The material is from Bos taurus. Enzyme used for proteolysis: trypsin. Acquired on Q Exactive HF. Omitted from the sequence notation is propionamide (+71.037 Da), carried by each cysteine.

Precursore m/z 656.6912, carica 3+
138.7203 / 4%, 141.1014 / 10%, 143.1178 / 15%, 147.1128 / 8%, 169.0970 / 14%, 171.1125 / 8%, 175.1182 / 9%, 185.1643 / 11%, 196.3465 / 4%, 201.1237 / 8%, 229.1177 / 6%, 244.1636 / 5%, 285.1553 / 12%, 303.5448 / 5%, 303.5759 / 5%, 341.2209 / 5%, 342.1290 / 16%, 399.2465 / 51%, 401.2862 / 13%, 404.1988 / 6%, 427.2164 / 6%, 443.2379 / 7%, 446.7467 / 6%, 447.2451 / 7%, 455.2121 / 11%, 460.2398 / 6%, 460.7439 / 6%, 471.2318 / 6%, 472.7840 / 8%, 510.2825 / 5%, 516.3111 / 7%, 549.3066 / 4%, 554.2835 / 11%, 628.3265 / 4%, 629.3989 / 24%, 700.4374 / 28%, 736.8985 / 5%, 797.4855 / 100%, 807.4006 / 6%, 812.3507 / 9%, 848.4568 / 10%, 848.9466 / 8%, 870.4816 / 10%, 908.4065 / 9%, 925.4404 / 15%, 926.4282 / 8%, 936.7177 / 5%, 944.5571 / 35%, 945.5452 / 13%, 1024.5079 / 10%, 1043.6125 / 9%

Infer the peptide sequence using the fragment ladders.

The precursor ion at m/z 656.6912 carries charge 3+, so its neutral mass is 1967.052 Da.

The y-ion series, read from the C-terminus, with a start of 19.018 (water plus a proton):
y1 175.1182: +156.1004 = R
y3 401.2862: +226.1680 = possibly L/I + L/I
y4 516.3111: +115.0249 = D
y5 629.3989: +113.0878 = L/I
y6 700.4374: +71.0385 = A
y7 797.4855: +97.0481 = P
y8 944.5571: +147.0716 = F
y9 1043.6125: +99.0554 = V
The whole peptide (MH+) lies 924.45 above the last y ion, matching a gap, not read here

From a start of one proton (1.007), the b ions read from the N-terminal end:
b2 171.1125: +170.1052 = possibly A + V, or G + L/I
b3 285.1553: +114.0428 = N
b4 471.2318: +186.0765 = W
b(n) 812.3507: +341.1189 = a gap, not read here
b(n) 925.4404: +113.0897 = L/I
b(n) 1024.5079: +99.0675 = V

Reading, N- to C-terminus: [170.1052]NW[341.1189]LVFPALD[226.1680]R (unresolved stretches are given as masses). L is written for L/I.

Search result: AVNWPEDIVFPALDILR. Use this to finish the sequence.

- AV: calculated 170.106, observed 170.1052
- PED: calculated 341.122, observed 341.1189
- IL: calculated 226.168, observed 226.1680
The peptide's calculated mass is 1967.052 Da.

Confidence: high
Fragment ions:
mz,ion
797.4855,y7
399.2465,y7^2
944.5571,y8
700.4374,y6
629.3989,y5
342.1290,int(PED)
143.1178,a2
925.4404,b8
169.0970,int(PA)
401.2862,y3
285.1553,b3
455.2121,int(PEDI)
554.2835,int(PEDIV)
141.1014,int(PA-28)
1024.5079,b9
908.4065,b8-17
175.1182,y1
1043.6125,y9
812.3507,b7
171.1125,b2
472.7840,y8^2
201.1237,int(DI-28)
443.2379,a4
516.3111,y4
229.1177,int(DI)
471.2318,b4